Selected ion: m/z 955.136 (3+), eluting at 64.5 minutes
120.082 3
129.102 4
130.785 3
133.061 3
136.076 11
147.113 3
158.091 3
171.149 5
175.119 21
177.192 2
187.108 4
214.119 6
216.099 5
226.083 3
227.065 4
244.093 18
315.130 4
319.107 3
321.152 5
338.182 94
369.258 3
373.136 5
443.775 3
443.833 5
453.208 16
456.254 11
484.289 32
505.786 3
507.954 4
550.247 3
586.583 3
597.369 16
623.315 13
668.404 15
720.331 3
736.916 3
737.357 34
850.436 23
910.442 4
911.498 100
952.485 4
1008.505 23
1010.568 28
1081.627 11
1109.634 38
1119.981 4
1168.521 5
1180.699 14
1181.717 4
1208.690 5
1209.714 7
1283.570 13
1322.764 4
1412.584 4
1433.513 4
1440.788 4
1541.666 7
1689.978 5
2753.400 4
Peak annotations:
* 911.498 = b8
* 338.182 = y2
* 1109.634 = b10
* 737.357 = y6
* 484.289 = b4
* 1010.568 = b9
* 1008.505 = y9
* 850.436 = y7
* 175.119 = y1
* 244.093 = internal-QD
* 453.208 = y3
* 597.369 = b5
* 668.404 = b6
* 1180.699 = a11
* 623.315 = y5
* 1283.570 = y11
* 136.076 = imm(Y)
* 456.254 = b8^2
* 1541.666 = y13
* 214.119 = internal-VN
* 216.099 = internal-QD-CO
* 373.136 = internal-NEE
* 1208.690 = b11
* 1168.521 = y10
* 321.152 = y2-NH3
* 1412.584 = y12
* 315.130 = internal-AQD
* 1322.764 = b12
* 505.786 = b9^2
* 319.107 = internal-C[Carbamidomethyl]GT
* 720.331 = y6-NH3
* 369.258 = b3
* 158.091 = y1-NH3
Suggested sequence: RLVDIAQDVVVNEEDC[Carbamidomethyl]GTINGIDYR
Assignment confidence: very strong
Other candidates: n/a
Formula: C120H195N35O44S; Explained intensity: 85%; Backbone bonds with an ion: 19 of 24; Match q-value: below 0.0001; Protein match: DNA-directed RNA polymerase subunit beta' (rpoC, A0AAE6M8H3); Residues: 766-790; Neutral mass: 2862.386 Da

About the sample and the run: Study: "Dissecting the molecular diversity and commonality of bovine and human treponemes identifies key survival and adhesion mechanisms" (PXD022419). Digestion was done with trypsin. MS instrument: Q Exactive.